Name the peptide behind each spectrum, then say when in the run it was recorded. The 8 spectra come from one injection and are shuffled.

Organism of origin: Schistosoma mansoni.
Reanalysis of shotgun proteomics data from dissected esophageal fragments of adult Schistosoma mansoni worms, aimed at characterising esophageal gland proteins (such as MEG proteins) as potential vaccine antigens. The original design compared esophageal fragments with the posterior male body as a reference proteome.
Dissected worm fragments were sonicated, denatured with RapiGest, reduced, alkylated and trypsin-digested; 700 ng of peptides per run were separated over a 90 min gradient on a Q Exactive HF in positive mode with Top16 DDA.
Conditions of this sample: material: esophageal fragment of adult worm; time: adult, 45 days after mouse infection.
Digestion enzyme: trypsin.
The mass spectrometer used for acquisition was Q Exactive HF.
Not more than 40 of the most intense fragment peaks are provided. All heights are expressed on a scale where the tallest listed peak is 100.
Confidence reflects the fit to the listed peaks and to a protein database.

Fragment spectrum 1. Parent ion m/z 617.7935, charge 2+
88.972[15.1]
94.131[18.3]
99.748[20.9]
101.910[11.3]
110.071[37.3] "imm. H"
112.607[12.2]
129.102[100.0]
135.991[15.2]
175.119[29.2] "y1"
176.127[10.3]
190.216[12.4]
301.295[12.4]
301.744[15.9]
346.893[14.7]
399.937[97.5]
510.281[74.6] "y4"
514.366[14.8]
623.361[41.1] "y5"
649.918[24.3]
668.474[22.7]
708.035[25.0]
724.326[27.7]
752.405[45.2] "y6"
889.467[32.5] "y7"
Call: SEEHELPTHR
ID confidence: 0.99
Also possible: -
RT: 18.9 min

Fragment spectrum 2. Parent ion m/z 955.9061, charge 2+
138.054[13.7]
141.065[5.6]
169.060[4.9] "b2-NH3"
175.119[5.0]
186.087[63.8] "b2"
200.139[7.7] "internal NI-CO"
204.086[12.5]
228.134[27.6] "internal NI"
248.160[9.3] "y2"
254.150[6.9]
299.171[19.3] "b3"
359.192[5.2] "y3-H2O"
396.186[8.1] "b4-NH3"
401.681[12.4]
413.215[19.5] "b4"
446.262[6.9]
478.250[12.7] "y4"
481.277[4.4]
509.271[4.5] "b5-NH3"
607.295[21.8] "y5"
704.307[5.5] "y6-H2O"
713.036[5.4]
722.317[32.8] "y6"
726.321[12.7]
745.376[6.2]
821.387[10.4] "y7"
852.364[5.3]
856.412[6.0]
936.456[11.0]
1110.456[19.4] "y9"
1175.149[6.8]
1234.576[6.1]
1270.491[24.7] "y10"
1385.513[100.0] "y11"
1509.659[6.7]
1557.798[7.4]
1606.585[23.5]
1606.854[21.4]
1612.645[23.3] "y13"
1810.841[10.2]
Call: ANINIDC[Carbamidomethyl]C[Carbamidomethyl]EVDETETK
ID confidence: 0.99
Also possible: -
RT: 42.0 min

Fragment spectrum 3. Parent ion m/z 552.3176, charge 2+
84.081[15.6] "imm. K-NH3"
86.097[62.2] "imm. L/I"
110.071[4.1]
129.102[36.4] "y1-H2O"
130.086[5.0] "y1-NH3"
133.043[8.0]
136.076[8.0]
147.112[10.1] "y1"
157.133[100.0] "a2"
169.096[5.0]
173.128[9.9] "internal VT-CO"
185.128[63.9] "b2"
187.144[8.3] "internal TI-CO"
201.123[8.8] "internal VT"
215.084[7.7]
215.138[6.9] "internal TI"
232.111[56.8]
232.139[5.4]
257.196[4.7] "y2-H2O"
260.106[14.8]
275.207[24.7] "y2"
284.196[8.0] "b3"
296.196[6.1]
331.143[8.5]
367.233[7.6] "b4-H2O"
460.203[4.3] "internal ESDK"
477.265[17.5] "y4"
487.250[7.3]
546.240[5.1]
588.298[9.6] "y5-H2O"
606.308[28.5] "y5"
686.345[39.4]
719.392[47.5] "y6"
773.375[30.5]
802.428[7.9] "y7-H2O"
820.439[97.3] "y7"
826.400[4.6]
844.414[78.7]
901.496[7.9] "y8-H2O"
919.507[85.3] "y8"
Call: AIVTIESDKK
ID confidence: 0.99
Also possible: -
Likely co-fragmented peptide: C[Carbamidomethyl]VASPVEEGR (2+, m/z 552.26): y2 at 232.139 | b2 at 260.106 | b3 at 331.143 | y6 at 686.345 | y7 at 773.375 | y8 at 844.414
RT: 26.4 min

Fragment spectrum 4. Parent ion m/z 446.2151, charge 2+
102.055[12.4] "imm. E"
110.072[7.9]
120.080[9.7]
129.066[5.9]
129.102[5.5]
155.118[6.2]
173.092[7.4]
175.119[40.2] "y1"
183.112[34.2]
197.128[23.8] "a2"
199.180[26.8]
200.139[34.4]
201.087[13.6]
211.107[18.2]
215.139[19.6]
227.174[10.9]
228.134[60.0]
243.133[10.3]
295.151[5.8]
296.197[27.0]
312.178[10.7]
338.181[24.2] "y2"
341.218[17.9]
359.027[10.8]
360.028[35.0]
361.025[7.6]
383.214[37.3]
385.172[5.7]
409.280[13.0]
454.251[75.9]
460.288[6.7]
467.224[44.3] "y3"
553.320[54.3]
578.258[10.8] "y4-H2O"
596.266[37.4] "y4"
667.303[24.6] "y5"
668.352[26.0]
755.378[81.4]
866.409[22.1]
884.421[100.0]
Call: [Gln->pyro-Glu]-QIAEEYR
ID confidence: 0.99
Also possible: -
Likely co-fragmented peptide: LNLLESDVAAHR (3+, m/z 446.58): b2 at 228.134 | y2 at 312.178 | b3 at 341.218 | y3 at 383.214 | y4 at 454.251 | y5 at 553.320 | y7 at 755.378 | y8 at 884.421
RT: 42.8 min

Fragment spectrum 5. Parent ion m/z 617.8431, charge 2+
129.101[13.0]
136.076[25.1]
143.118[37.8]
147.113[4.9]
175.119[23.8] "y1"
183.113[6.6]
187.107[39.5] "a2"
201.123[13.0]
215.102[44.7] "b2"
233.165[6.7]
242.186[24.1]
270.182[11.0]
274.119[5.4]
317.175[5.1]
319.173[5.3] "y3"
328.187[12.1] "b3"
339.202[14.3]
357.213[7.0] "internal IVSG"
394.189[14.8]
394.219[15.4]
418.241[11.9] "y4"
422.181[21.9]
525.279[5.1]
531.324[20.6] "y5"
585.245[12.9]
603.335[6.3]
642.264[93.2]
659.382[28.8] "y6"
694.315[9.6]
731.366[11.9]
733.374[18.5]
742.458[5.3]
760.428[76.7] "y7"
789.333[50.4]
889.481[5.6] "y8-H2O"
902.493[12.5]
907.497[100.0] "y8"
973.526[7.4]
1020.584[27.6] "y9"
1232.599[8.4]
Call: DVLFTQIVSGR
ID confidence: 0.99
Also possible: -
RT: 65.4 min

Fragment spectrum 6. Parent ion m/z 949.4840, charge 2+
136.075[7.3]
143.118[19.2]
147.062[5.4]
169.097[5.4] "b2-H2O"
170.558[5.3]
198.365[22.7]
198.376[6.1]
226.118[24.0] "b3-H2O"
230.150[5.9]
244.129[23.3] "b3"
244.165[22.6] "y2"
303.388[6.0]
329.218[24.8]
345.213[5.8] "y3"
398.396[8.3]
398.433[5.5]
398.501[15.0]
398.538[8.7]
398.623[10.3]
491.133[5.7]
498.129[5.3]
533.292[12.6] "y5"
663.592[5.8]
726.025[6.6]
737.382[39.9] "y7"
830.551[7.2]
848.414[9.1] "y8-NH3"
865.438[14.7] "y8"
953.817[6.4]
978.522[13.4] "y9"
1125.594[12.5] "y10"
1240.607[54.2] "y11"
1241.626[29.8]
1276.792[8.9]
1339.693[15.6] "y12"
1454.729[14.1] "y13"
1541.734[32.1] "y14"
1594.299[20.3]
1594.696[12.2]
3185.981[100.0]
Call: VSGISDVDFLQGFSTTPK
ID confidence: 0.90
Also possible: -
RT: 70.9 min

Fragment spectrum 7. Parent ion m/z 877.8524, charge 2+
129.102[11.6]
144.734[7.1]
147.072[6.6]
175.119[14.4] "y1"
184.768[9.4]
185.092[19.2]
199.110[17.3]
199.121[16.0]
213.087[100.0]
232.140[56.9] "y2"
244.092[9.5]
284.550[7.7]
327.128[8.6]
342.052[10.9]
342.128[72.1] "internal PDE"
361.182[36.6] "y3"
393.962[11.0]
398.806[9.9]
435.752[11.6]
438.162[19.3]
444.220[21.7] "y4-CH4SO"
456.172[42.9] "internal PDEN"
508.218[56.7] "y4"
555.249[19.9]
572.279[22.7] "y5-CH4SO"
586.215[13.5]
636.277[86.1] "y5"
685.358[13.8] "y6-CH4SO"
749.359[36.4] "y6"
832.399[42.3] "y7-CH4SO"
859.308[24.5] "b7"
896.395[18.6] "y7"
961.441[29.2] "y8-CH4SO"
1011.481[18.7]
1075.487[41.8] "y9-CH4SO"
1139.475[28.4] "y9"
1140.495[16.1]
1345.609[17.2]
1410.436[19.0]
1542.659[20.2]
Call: [Gln->pyro-Glu]-QYPDENEM[Oxidation]IQM[Oxidation]EGR
ID confidence: 0.99
Also possible: -
RT: 45.2 min

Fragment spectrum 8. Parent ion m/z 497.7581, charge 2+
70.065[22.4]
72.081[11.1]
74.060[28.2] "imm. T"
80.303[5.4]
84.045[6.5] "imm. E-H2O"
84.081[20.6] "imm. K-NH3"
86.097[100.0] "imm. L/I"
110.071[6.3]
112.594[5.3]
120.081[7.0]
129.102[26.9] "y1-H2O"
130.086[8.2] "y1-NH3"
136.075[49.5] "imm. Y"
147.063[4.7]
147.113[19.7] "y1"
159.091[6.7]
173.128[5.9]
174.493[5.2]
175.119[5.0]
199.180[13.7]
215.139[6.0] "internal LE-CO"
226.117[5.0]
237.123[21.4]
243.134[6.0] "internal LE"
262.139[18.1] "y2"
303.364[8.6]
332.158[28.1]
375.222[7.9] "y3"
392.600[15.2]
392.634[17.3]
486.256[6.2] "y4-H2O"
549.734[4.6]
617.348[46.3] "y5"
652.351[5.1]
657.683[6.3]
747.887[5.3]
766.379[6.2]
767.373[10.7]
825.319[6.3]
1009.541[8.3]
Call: [Acetyl]-ATYLELDK
ID confidence: 0.99
Also possible: -
RT: 62.3 min